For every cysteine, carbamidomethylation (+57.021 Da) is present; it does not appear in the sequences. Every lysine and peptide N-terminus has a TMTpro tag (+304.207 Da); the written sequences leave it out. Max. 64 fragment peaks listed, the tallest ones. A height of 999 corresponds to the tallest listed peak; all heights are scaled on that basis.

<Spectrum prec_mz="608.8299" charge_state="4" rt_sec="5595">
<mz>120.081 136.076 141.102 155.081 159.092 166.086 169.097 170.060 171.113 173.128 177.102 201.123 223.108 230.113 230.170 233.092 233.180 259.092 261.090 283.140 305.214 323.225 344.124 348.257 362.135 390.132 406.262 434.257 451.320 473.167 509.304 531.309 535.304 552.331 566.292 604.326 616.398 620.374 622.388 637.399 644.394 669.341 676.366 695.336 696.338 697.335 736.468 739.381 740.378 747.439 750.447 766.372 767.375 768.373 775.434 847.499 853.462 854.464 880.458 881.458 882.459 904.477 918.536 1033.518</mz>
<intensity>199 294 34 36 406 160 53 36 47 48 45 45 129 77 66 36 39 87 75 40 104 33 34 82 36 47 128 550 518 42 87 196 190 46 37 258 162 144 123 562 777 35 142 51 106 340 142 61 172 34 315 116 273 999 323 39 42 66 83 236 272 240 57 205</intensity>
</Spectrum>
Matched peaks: 136.076: imm. Y | 159.092: imm. W | 173.128: int SI-28 | 201.123: int SI | 230.113: int TQ | 259.092: int EE | 261.090: int ME | 305.214: whole tag | 390.132: int MEE | 406.262: a1 | 434.257: b1 | 451.320: y1 | 531.309: b2 | 604.326: parent-18^4+ | 616.398: a3 | 620.374: y2-17 | 637.399: y2 | 644.394: b3 | 736.468: y3 | 747.439: a4 | 775.434: b4 | 847.499: y4-17 | 904.477: b5 | 1033.518: b6
Hits: {"EPLMEEYSIATQVWK": "99%"}
Modifications: only the fixed ones; Molecular formula: C99[13C]14H176N20[15N]4O32S; Mass error: -2.0 ppm; Cleavages seen: 9 of 14; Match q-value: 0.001; Source protein: AMP deaminase 2 (Ampd2, Q02356); Protein positions: 720-734; Species: Rattus norvegicus; Precursor neutral mass: 2431.290 Da

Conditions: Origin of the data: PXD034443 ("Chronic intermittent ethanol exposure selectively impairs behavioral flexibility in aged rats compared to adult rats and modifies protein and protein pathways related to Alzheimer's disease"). The sample material stems from Rattus norvegicus. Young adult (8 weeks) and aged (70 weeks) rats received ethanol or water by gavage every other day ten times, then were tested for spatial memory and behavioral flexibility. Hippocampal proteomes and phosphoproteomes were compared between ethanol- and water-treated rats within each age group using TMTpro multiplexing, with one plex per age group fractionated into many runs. Sample conditions: material: hippocampus; time: aged (70 weeks old at start); tmt mix: ethanol gavage and water gavage rats; fraction: 1. The digesting enzyme was trypsin. Source instrument: Q Exactive HF.